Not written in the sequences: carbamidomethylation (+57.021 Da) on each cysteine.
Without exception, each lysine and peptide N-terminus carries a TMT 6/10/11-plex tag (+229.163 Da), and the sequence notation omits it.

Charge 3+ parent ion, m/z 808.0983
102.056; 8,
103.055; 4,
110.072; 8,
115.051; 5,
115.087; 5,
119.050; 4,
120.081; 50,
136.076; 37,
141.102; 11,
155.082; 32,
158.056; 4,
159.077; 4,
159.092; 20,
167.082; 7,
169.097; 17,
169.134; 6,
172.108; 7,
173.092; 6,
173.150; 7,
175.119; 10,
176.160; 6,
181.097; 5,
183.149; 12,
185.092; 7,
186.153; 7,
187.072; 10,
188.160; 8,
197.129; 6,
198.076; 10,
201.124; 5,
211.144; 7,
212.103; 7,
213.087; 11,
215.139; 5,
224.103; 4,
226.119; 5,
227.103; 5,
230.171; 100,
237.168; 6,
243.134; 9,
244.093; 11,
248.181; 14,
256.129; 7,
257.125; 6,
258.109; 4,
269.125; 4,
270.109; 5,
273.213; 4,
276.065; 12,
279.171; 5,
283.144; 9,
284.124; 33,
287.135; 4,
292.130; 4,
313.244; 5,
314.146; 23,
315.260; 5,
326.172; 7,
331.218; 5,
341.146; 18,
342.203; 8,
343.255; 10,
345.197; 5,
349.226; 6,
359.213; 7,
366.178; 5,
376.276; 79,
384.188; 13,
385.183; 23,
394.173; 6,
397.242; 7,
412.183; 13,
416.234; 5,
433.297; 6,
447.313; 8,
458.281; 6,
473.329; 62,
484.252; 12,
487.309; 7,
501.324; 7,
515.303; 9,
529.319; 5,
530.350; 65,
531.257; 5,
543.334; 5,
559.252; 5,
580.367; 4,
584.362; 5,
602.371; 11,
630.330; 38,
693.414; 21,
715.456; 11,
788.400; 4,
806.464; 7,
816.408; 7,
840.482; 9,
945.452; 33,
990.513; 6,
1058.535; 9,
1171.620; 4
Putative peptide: EGVDWELLPGEGAFYGPK
Probability: 0.99
Lower-ranked matches: none found
Modified residues: only the fixed ones | Formula: C108[13C]8H170N22[15N]2O32 | Calculated mass: 2421.2622 Da | Precursor error: +4.5 ppm | Intensity explained: 54% | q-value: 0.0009 | Measured neutral mass: 2421.273 Da | Stretches of unproven order: P9-A13
Interpreted peaks:
mz,ion
102.056,Imm-E
120.081,Imm-F
136.076,Imm-Y
159.092,Imm-W
230.171,tag ion
237.168,y2(2+)
244.093,int(GEG)
258.109,int(EGA)
284.124,int(PGE)
331.218,a1
341.146,int(PGEG)
359.213,b1
376.276,y1
412.183,int(PGEGA)
416.234,b2
473.329,y2
487.309,a3
515.303,b3
530.350,y3
559.252,int(PGEGAF)
630.330,b4
693.414,y4
816.408,b5
840.482,y5
945.452,b6
1058.535,b7
1171.620,b8

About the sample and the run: Protein cleavage by trypsin. Measured on Q Exactive HF (HCD).